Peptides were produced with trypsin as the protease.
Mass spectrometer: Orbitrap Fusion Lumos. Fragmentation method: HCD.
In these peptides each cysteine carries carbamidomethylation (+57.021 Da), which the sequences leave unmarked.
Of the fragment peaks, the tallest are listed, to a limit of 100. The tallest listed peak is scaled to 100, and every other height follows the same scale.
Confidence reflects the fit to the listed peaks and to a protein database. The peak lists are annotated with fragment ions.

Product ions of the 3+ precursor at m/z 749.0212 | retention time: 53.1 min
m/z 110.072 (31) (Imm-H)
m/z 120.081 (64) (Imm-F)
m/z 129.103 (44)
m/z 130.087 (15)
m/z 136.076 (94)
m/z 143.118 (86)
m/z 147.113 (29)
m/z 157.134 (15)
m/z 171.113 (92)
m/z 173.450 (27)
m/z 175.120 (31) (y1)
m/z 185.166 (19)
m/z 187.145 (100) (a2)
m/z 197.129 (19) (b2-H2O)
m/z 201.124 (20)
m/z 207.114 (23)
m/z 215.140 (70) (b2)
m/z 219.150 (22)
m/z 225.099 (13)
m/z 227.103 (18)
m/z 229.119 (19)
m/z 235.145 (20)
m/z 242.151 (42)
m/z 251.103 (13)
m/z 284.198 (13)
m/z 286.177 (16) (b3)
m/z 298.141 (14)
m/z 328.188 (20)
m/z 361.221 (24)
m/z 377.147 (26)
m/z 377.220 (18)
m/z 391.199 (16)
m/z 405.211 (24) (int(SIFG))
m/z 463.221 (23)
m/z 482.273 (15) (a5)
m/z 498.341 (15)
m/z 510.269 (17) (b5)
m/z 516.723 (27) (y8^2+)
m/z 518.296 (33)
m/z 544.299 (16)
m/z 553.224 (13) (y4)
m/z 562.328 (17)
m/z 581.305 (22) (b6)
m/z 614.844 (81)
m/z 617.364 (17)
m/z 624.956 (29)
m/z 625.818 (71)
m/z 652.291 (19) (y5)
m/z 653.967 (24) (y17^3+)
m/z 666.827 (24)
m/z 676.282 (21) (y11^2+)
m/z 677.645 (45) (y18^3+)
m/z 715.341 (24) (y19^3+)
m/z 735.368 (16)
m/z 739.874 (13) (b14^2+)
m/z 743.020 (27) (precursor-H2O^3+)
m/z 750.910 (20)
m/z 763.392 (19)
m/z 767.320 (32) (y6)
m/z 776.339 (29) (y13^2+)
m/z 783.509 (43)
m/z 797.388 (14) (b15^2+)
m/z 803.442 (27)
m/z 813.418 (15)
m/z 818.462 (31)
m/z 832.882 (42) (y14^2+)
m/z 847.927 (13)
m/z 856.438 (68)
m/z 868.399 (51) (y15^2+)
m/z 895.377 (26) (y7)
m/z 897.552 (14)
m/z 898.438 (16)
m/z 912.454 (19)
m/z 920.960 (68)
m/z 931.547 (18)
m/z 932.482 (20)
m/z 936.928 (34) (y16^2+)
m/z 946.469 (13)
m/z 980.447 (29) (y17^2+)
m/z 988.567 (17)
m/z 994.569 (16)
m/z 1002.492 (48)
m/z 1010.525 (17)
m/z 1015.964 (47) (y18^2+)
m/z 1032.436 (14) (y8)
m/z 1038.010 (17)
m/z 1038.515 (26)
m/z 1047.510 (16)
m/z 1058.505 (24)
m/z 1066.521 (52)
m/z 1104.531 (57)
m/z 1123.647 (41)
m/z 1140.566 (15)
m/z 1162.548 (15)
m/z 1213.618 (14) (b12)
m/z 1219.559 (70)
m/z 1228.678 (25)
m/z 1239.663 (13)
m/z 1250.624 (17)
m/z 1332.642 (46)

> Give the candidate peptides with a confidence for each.
TLASHALSIFGDHQDVMSCR (99%)